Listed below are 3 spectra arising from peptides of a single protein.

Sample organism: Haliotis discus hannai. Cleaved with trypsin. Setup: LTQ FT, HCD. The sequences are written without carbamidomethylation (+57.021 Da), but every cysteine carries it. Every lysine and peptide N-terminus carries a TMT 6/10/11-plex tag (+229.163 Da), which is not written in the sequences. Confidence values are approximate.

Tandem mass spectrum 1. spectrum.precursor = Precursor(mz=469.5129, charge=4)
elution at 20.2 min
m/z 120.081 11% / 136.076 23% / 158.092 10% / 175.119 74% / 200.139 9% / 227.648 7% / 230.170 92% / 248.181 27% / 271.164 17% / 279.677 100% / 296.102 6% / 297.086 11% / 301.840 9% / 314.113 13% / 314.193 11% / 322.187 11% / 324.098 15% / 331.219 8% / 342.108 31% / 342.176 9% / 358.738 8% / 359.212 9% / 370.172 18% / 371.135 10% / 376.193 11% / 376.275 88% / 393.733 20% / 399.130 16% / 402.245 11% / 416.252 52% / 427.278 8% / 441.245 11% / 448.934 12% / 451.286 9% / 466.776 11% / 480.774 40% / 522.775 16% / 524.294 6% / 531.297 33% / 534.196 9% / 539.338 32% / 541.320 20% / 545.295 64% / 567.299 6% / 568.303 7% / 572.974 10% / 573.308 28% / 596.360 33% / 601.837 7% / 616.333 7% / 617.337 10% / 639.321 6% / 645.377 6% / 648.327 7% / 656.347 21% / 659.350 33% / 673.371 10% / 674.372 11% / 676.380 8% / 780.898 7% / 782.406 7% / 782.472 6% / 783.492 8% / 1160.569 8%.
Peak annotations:
mz,ion
175.119,y1
331.219,y2
279.677,y4^2
673.371,y5
393.733,y6^2
522.775,y8^2
359.212,b1
358.738,b2^2
416.252,b3^2
480.774,b4^2
545.295,b5^2
601.837,b6^2
659.350,b7^2
158.092,y1-NH3
314.193,y2-NH3
427.278,y3-NH3
541.320,y4-NH3
271.164,y4-NH3^2
656.347,y5-NH3
230.170,tag ion
Best candidate: EKDEEIDNIRR (prob. 99%)

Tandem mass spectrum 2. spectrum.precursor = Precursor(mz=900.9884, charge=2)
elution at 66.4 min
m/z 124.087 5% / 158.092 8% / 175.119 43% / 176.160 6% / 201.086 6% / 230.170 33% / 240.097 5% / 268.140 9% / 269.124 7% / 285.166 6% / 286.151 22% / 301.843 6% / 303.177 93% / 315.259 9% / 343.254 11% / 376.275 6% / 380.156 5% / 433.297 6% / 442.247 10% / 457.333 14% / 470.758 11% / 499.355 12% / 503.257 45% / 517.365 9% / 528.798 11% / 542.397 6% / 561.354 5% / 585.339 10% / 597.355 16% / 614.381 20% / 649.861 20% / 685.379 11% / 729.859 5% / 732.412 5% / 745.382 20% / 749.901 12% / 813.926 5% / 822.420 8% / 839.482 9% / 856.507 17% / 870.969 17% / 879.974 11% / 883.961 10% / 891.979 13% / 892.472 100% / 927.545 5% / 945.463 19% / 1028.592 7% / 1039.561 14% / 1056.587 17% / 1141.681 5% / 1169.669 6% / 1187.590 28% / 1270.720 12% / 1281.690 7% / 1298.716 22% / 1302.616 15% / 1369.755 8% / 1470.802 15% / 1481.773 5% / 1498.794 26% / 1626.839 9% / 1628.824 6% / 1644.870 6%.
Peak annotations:
mz,ion
175.119,y1
303.177,y2
503.257,y4
745.382,y6
945.463,y8
1187.590,y10
1302.616,y11
729.859,y12^2
343.254,b1
499.355,b2
614.381,b3
856.507,b5
927.545,b6
1056.587,b7
528.798,b7^2
1169.669,b8
585.339,b8^2
1298.716,b9
649.861,b9^2
1369.755,b10
685.379,b10^2
1498.794,b11
749.901,b11^2
1626.839,b12
813.926,b12^2
158.092,y1-NH3
285.166,y2-H2O
286.151,y2-NH3
597.355,b3-NH3
839.482,b5-NH3
1039.561,b7-NH3
1281.690,b9-NH3
1481.773,b11-NH3
315.259,a1
1028.592,a7
1141.681,a8
1270.720,a9
1470.802,a11
891.979,precursor-H2O^2
892.472,precursor-NH3^2
201.086,int EA
230.170,tag ion
Best candidate: IRDLEAELEAEQR (prob. 99%)

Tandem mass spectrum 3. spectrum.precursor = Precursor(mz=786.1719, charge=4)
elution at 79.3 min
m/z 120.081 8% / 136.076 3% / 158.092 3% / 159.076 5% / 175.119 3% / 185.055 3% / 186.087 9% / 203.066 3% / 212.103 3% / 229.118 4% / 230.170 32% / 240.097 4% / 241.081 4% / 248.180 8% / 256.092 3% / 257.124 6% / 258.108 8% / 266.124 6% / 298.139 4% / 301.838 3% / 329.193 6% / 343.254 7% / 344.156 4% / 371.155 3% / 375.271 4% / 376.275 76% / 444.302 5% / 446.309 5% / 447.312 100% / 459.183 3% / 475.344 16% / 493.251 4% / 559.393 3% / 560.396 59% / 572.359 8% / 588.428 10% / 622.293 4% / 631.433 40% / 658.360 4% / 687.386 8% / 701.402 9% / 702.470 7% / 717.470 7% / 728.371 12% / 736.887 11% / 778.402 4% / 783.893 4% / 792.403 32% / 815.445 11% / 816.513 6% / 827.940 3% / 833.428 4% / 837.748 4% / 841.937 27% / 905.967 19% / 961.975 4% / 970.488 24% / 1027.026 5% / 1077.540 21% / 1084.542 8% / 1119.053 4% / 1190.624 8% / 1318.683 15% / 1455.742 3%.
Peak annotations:
mz,ion
376.275,y1
447.312,y2
560.396,y3
631.433,y4
702.470,y5
816.513,y6
343.254,b1
444.302,b2
572.359,b3
701.402,b4
815.445,b5
1077.540,b7
1190.624,b8
1318.683,b9
1455.742,b10
728.371,b10^2
792.403,b11^2
841.937,b12^2
905.967,b13^2
970.488,b14^2
1027.026,b15^2
1084.542,b16^2
783.893,b11-NH3^2
833.428,b12-NH3^2
961.975,b14-NH3^2
1119.053,b17-H2O^2
158.092,int AN-CO
159.076,int SA
185.055,int DS-H2O
186.087,int AN
203.066,int DS
229.118,int DL
240.097,int QE-H2O
257.124,int ANA
258.108,int QE
266.124,int QH
344.156,int SANA
493.251,int QHQV
120.081,Imm-F
230.170,tag ion
Best candidate: LTQENFDLQHQVQELDSANAALAK (prob. 99%)

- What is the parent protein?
  Paramyosin (A0A286QYA2).

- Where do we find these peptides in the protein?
  LTQENFDLQHQVQELDSANAALAK (202-225), EKDEEIDNIRR (500-510), IRDLEAELEAEQR (742-754).

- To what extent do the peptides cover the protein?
  Together they cover 48 out of 860 residues (6%).